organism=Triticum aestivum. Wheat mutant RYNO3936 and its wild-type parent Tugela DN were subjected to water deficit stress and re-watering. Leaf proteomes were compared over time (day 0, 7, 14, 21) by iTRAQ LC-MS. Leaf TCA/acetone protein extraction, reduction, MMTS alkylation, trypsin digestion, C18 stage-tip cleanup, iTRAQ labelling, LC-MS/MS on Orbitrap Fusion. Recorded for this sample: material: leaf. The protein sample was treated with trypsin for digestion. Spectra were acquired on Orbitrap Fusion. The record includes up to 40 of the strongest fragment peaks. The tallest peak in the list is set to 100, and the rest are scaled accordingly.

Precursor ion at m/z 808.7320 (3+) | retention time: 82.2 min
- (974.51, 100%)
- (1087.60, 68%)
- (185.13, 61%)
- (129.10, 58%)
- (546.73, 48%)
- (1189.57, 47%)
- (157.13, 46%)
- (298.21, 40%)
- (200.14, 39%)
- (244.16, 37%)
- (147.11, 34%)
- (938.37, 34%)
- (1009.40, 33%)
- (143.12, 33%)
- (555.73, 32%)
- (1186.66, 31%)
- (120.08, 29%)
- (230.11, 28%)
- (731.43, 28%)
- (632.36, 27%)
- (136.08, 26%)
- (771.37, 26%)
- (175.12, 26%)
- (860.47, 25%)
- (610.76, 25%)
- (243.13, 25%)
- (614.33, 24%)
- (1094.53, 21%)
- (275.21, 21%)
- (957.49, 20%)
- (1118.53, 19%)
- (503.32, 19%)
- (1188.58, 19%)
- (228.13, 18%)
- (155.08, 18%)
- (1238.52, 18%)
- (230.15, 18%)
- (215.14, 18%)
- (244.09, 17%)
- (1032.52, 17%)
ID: LPM[Oxidation]FGC[Carbamidomethyl]TDATQVLNEVEEVKK
Match probability: 0.50
Lower-ranked matches: LPM[Oxidation]FGC[Carbamidomethyl]TDATQVINEVEEVKK, 0.50
Leucine and isoleucine cannot be told apart here.
Measured neutral mass: 2423.174 Da
Fragment assignments (best match):
- (974.51, 100%) <y8>
- (1087.60, 68%) <y9>
- (185.13, 61%) <n/a>
- (129.10, 58%) <y1-H2O>
- (546.73, 48%) <n/a>
- (1189.57, 47%) <n/a>
- (157.13, 46%) <n/a>
- (298.21, 40%) <n/a>
- (200.14, 39%) <n/a>
- (244.16, 37%) <n/a>
- (147.11, 34%) <y1>
- (938.37, 34%) <b8>
- (1009.40, 33%) <b9>
- (143.12, 33%) <n/a>
- (555.73, 32%) <n/a>
- (1186.66, 31%) <y10>
- (120.08, 29%) <F immonium>
- (230.11, 28%) <n/a>
- (731.43, 28%) <y6>
- (632.36, 27%) <y5>
- (136.08, 26%) <n/a>
- (771.37, 26%) <n/a>
- (175.12, 26%) <n/a>
- (860.47, 25%) <y7>
- (610.76, 25%) <n/a>
- (243.13, 25%) <n/a>
- (614.33, 24%) <n/a>
- (1094.53, 21%) <n/a>
- (275.21, 21%) <y2>
- (957.49, 20%) <y8-NH3>
- (1118.53, 19%) <n/a>
- (503.32, 19%) <y4>
- (1188.58, 19%) <n/a>
- (228.13, 18%) <n/a>
- (155.08, 18%) <n/a>
- (1238.52, 18%) <b11>
- (230.15, 18%) <n/a>
- (215.14, 18%) <n/a>
- (244.09, 17%) <n/a>
- (1032.52, 17%) <n/a>